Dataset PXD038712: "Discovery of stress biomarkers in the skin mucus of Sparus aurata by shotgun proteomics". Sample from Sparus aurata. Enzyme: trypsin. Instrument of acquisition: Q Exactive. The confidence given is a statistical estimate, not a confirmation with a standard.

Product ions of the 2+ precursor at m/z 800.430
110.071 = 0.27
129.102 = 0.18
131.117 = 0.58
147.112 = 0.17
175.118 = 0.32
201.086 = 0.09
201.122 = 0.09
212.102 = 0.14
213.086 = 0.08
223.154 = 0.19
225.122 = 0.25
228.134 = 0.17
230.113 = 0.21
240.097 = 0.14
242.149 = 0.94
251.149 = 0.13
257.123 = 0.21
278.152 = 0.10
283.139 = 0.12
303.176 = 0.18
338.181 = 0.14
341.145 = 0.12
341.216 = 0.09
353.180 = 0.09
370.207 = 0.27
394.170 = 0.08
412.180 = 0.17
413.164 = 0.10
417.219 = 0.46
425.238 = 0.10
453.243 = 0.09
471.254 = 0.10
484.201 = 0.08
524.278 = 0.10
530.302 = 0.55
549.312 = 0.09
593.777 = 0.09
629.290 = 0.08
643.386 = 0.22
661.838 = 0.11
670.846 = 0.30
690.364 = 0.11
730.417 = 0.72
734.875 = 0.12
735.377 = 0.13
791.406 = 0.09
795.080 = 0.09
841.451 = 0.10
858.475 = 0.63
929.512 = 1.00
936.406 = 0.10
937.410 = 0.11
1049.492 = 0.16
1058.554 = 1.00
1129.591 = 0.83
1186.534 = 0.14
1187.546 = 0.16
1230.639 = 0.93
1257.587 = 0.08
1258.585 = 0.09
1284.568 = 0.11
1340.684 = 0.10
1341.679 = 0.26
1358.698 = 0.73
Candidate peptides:
#1 LQQTAEAQSILNQR [highly likely]
Mods: none
Calculated mass: 1598.8376 Da
Share of listed intensity explained: 72%
Bonds covered: 12 of 13
Source protein: EPS8 signaling adaptor L1a (eps8l1a, A0A671W900)
Species: Sparus aurata
Fragment matches:
| m/z | ion |
|---|---|
| 175.118 | y1 |
| 303.176 | y2 |
| 417.219 | y3 |
| 530.302 | y4 |
| 643.386 | y5 |
| 730.417 | y6 |
| 858.475 | y7 |
| 929.512 | y8 |
| 1058.554 | y9 |
| 1129.591 | y10 |
| 1230.639 | y11 |
| 1358.698 | y12 |
| 242.149 | b2 |
| 370.207 | b3 |
| 471.254 | b4 |
| 841.451 | y7-17 |
| 1340.684 | y12-18 |
| 1341.679 | y12-17 |
| 670.846 | y12-18(2+) |
| 734.875 | y13-18(2+) |
| 225.122 | b2-17 |
| 353.180 | b3-17 |
| 453.243 | b4-18 |
| 524.278 | b5-18 |
| 201.086 | internal AE |
| 201.122 | internal SI |
| 212.102 | internal QT-18 |
| 228.134 | internal LN |
| 230.113 | internal QT |
| 257.123 | internal QQ |
| 341.216 | internal ILN |
| 735.377 | y13-18(2+) 13C |